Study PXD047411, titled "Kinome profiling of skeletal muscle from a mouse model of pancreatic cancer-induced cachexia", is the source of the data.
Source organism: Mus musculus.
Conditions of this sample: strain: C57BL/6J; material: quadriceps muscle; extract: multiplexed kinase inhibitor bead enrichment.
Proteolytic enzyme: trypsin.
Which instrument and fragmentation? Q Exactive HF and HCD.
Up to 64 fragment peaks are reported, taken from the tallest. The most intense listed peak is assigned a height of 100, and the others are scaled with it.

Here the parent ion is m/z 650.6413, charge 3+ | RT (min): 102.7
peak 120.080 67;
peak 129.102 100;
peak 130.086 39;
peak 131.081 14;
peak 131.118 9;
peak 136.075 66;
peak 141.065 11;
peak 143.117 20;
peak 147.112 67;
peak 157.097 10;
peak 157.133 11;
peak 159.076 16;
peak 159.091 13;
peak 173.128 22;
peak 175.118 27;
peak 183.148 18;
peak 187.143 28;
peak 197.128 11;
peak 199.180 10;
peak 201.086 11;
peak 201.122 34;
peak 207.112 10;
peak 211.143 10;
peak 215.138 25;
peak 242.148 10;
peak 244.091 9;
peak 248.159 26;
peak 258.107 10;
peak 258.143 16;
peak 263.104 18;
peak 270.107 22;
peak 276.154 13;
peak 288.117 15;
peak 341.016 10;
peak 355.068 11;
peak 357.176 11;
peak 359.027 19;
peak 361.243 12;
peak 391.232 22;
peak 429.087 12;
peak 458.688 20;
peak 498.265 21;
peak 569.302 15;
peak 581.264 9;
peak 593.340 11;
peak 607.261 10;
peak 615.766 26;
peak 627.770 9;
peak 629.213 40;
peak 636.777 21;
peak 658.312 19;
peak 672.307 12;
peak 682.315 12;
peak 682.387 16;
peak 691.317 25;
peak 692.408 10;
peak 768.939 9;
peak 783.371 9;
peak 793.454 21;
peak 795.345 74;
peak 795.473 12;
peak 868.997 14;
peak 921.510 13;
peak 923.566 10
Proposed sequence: ASEAPLPPDSLNIMDITK with a calcium ion in place of two protons (+37.947 Da) (unlocalised) (prob. 40%)
Precursor neutral mass: 1948.902 Da
Identified fragments: 129.102 = y1-H2O, 130.086 = y1-NH3, 131.081 = a2, 141.065 = b2-H2O, 147.112 = y1, 159.076 = b2, 248.159 = y2, 270.107 = b3-H2O, 288.117 = b3, 361.243 = y3, 682.315 = y12-H2O++, 691.317 = y12++